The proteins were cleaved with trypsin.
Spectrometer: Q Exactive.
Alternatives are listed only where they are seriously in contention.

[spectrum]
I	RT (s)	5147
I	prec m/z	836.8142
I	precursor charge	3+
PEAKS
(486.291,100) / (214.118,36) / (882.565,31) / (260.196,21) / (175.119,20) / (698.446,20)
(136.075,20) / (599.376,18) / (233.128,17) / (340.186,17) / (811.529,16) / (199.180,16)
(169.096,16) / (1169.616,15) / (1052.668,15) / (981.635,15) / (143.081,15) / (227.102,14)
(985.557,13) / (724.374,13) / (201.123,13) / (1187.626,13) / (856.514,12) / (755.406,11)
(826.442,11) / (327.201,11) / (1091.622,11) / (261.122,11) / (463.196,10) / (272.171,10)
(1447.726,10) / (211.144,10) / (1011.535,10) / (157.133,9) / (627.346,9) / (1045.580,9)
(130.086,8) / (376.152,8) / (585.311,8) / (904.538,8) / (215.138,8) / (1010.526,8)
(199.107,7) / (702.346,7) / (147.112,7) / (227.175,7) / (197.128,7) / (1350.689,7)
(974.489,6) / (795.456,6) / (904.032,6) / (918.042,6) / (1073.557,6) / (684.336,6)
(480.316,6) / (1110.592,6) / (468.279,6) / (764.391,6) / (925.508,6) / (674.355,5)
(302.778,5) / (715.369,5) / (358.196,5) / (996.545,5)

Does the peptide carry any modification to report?
Yes. Modification(s): deamidation on N5 and oxidation on M6.

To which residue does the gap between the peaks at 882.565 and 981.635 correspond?
The residue mass of valine (V) is 99.068, which matches the gap of 99.070.

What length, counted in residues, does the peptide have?
Number of residues: 25.

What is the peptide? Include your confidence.
AAALN[Deamidated]M[Oxidation]IPTKTGAAQAVALVLPELK
Match confidence: 90%
Not ruled out: -

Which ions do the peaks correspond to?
{"147.112": "y1+", "260.196": "y2+", "486.291": "y4+", "599.376": "y5+", "698.446": "y6+", "811.529": "y7+", "882.565": "y8+", "981.635": "y9+", "1052.668": "y10+", "904.032": "y18++", "143.081": "b2+", "214.118": "b3+", "327.201": "b4+", "702.346": "b7+", "764.391": "b16++", "130.086": "y1-NH3+", "468.279": "y4-H2O+", "684.336": "b7-H2O+", "1010.526": "b10-H2O+", "674.355": "a7+", "199.107": "internal-PT", "211.144": "internal-IP", "227.102": "internal-PE", "340.186": "internal-LPE", "376.152": "internal-LN[Deamidated]M[Oxidation]", "904.538": "y18++ iso1", "1011.535": "b10-H2O+ iso1"}

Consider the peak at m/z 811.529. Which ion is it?
That's y7+ at m/z 811.529, in other words the last 7 residues (LVLPELK), charge 1+.

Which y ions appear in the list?
y1, y2, y4, y5, y6, y7, y8, y9, y10 and y18.